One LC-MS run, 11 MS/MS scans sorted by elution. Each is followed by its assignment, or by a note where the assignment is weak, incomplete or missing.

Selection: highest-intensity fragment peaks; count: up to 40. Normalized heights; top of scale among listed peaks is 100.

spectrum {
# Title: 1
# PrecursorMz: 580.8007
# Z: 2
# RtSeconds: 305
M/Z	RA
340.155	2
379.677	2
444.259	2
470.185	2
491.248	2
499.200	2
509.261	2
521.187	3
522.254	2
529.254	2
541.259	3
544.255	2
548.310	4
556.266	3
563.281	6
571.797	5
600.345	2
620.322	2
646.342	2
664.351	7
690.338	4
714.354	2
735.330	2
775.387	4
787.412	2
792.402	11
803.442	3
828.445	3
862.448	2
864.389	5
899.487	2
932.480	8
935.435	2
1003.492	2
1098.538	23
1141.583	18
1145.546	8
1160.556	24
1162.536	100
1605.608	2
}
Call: QVEIAQSEGAK at M+1
Probability: 0.55
Next best: none of these (prob. 0.45)
Peak assignments:
ion	m/z
y5	491.248
y7	690.338
y9	932.480
b3-NH3	340.155
precursor-NH3++	571.797

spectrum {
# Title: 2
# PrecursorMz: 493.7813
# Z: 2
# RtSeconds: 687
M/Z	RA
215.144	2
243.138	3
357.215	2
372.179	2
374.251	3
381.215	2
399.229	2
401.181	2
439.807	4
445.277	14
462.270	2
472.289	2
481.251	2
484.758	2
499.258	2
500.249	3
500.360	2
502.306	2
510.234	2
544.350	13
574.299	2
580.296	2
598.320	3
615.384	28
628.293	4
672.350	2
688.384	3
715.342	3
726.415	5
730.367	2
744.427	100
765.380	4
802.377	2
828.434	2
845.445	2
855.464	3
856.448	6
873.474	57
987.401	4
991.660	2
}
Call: IEQ[Deamidated]AVAQVK
Probability: 0.99
Peak assignments:
ion	m/z
y4	445.277
y5	544.350
y6	615.384
y7	744.427
y8	873.474
b2	243.138
b3	372.179
y3-NH3	357.215
y8-H2O	855.464
y8-NH3	856.448
a2	215.144

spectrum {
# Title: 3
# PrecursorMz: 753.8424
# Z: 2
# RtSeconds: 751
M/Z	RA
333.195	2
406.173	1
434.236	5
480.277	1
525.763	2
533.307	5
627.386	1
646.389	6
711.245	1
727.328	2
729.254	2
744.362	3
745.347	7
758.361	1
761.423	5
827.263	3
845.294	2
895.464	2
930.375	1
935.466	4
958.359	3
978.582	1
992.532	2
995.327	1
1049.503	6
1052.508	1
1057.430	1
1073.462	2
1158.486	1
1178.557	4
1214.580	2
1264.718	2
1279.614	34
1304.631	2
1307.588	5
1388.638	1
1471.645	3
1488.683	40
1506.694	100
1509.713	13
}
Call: QAEENC[Propionamide]DIVTGTR
Probability: 0.90
Peak assignments:
ion	m/z
y4	434.236
y5	533.307
y6	646.389
y7	761.423
y8	935.466
y9	1049.503
y10	1178.557
y11	1307.588
b9	1073.462
b6-NH3	729.254
precursor-NH3++	745.347
precursor	1506.694

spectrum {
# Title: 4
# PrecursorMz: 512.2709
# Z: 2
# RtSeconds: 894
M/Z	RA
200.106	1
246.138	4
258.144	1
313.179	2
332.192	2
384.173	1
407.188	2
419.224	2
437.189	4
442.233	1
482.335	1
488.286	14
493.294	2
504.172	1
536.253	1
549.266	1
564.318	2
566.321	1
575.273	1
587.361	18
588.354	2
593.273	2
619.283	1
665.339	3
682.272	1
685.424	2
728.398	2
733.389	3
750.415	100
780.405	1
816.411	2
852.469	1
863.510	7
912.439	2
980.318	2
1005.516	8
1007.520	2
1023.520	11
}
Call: C[Carbamidomethyl]IYVGVGQK
Probability: 0.99
Peak assignments:
ion	m/z
y3	332.192
y5	488.286
y6	587.361
y7	750.415
y8	863.510
b3	437.189
b4	536.253
b5	593.273
y2-NH3	258.144
y7-NH3	733.389
b5-H2O	575.273

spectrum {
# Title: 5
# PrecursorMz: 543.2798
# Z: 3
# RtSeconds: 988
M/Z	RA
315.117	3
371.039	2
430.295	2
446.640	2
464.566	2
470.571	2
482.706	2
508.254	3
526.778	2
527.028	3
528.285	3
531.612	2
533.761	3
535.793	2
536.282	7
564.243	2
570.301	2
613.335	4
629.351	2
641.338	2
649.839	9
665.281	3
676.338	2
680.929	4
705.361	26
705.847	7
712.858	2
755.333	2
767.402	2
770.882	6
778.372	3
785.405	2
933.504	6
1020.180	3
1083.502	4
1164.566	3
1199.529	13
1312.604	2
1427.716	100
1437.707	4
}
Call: SLEVEHSTNSNLLGK
Probability: 0.60
Next best: none of these (prob. 0.40)
Peak assignments:
ion	m/z
y9	933.504
y10++	535.793
y12++	649.839
y13	1427.716
b13++	712.858
y10-H2O++	526.778
y13-H2O++	705.361
y13-NH3++	705.847

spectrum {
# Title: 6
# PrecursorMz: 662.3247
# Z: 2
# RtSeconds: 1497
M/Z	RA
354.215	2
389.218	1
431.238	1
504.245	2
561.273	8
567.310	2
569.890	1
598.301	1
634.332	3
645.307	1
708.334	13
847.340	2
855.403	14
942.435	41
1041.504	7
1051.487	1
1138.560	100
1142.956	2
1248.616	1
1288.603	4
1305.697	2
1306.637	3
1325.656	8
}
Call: GQPVSFFGN[Deamidated]GNAK
Probability: 0.98
Peak assignments:
ion	m/z
y4	389.218
y5	504.245
y7	708.334
y8	855.403
y9	942.435
y10	1041.504
y11	1138.560
y12-H2O	1248.616
b6-H2O	598.301

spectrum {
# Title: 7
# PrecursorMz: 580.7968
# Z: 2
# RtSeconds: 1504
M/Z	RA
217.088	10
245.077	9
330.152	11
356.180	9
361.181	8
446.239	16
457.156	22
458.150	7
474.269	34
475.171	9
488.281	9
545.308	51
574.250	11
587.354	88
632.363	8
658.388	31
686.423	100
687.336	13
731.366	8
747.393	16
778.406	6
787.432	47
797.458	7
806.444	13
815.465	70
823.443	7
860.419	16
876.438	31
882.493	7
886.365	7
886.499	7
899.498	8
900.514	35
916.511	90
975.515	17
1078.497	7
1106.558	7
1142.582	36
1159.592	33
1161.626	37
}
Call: no peptide assigned

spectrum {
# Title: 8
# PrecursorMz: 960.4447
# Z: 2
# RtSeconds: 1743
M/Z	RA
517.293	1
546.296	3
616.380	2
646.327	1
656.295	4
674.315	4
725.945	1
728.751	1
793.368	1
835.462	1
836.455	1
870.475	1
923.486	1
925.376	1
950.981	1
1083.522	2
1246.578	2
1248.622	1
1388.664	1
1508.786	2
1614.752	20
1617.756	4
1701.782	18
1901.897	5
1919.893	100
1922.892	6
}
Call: FASPDGVYC[Carbamidomethyl]SGYVVVN[Deamidated]GK
Probability: 0.85
Next best: none of these (prob. 0.15)
Peak assignments:
ion	m/z
y5	517.293
y8	836.455
y9	923.486
y10	1083.522
y11	1246.578
y15	1614.752
y16	1701.782
b7	674.315
precursor	1919.893

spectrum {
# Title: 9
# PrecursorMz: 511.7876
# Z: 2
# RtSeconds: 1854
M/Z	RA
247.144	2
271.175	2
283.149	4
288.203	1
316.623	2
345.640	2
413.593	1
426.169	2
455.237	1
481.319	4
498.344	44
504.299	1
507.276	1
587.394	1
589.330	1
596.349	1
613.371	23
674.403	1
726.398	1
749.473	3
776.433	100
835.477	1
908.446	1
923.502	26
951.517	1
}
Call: VFYDPILR
Probability: 0.99
Peak assignments:
ion	m/z
y2	288.203
y4	498.344
y5	613.371
y6	776.433
y7	923.502
b2	247.144
y2-NH3	271.175
y4-NH3	481.319
y5-NH3	596.349
internal FYD	426.169

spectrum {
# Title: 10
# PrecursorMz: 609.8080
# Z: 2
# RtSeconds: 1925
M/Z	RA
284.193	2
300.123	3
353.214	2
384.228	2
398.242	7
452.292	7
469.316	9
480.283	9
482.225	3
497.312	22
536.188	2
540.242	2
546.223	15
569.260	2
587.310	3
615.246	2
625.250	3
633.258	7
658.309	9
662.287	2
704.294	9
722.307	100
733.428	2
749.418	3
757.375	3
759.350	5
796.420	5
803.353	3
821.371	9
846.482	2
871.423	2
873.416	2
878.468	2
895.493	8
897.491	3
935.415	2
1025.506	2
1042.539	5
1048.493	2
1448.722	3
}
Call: GLLNVPSDVM[Oxidation]SA
Probability: 0.99
Peak assignments:
ion	m/z
y6	625.250
y7	722.307
y8	821.371
y9	935.415
y10	1048.493
b3	284.193
b4	398.242
b5	497.312
b8	796.420
b9	895.493
b10	1042.539
y7-CH4SO	658.309
y7-H2O	704.294
y8-CH4SO	757.375
y8-H2O	803.353
b5-NH3	480.283
b9-NH3	878.468
b10-NH3	1025.506
a5	469.316
internal PSDVM[Oxidation]	546.223
internal PSDVM[Oxidation]S	633.258

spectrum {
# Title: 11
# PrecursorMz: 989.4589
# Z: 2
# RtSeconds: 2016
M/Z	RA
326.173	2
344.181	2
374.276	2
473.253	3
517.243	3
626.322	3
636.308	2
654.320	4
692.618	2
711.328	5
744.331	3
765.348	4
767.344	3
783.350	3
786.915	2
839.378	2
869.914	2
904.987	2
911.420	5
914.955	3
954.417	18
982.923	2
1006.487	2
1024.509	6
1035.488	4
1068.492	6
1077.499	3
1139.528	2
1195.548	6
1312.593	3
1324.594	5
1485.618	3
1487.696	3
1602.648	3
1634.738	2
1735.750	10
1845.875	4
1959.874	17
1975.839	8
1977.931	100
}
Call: ELTFYEQIDQGHPWTN
Probability: 0.99
Peak assignments:
ion	m/z
y4	517.243
y6	711.328
y7	839.378
y8	954.417
y10	1195.548
y12++	744.331
y13	1634.738
y14	1735.750
b3	344.181
b5	654.320
b6	783.350
b7	911.420
b8	1024.509
b9	1139.528
b11	1324.594
b15	1845.875
b3-H2O	326.173
b5-H2O	636.308
b6-H2O	765.348
b8-H2O	1006.487
a5	626.322

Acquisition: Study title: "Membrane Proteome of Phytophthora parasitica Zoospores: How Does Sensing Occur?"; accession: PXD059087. This sample is of Phytophthora nicotianae origin. Flagella and cell bodies separated, membrane proteins enriched (Mem-PER kit), SDS-PAGE gel bands trypsin-digested, C18 desalted; nanoElute C18 Aurora column, timsTOF Pro, positive DDA-PASEF, PEAKS label-free quantification. Sample details: material: zoospore flagella membrane fraction; time: zoospore stage; medium: V8 liquid medium, then 2% water agar for 7 days, zoospores released in water; extract: membrane-enriched (Mem-PER), SDS-PAGE gel band in-gel tryptic digest. Digestion protease: trypsin. Instrument = timsTOF Pro.